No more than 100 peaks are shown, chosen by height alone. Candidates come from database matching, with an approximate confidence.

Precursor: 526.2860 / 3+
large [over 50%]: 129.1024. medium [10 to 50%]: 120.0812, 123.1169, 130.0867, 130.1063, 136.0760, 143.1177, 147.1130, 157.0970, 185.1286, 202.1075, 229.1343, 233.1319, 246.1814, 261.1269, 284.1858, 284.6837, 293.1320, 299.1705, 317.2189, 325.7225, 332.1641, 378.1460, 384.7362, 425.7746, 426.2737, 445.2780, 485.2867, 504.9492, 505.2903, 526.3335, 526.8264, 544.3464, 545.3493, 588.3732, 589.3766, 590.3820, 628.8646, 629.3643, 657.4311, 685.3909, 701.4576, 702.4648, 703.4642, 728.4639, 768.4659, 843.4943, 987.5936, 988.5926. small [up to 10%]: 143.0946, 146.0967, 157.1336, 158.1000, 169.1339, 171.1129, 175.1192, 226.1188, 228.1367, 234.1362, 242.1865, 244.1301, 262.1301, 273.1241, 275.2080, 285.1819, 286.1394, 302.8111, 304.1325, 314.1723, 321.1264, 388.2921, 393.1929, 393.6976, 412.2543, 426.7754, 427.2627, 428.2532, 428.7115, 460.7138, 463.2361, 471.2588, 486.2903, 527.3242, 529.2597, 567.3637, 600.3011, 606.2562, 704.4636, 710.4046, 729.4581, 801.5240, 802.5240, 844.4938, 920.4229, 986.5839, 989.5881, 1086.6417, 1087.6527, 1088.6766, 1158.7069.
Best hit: (+26.02)-M(+15.99)FGIDKDAIVQAVK
Confidence in the match: probable, 90%
Modifications: an acetaldehyde adduct on the N-terminus and oxidation on M1
Calculated mass: 1575.8331 Da
Precursor mass error: +2.0 ppm
Source protein: Transketolase (Tkt, P40142)
Order not fixed by the main ion series: M1-F2, I4-D5
Annotation: 147.1130 [y1]; 246.1814 [y2]; 317.2189 [y3]; 445.2780 [y4]; 544.3464 [y5]; 657.4311 [y6]; 728.4639 [y7]; 843.4943 [y8]; 628.8646 [y12^2+]; 321.1264 [b2]; 378.1460 [b3]; 606.2562 [b5]; 920.4229 [b8]; 460.7138 [b8^2+]; 129.1024 [y1-H2O]; 130.0867 [y1-NH3]; 428.2532 [y4-NH3]; 293.1320 [a2]; 504.9492 [prec-CH4SO^3+]; 286.1394 [internal GID]; 299.1705 [internal VQA]; 412.2543 [internal AIVQ]; 120.0812 [imm(F)]; 130.1063 [y1-H2O isotope]; 545.3493 [y5 isotope]; 629.3643 [y12^2+ isotope]; 844.4938 [y8 isotope]

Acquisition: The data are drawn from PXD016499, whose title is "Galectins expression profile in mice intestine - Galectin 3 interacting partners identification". The sample comes from Mus musculus. Recorded for this sample: strain: C57BL/6; material: jejunum enterocytes. Digestion enzyme: trypsin. Fragmentation by HCD.